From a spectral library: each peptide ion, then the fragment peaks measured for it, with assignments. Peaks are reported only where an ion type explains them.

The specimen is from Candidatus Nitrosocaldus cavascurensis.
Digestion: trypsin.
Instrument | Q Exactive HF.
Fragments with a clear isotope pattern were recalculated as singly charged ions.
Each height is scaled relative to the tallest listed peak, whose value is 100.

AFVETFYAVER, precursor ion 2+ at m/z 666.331
191.118 41 a2
219.113 51 b2
318.182 13 b3
637.331 26 y5
784.397 31 y6
885.447 69 y7
1014.496 100 y8
1113.557 58 y9
Probability: 0.90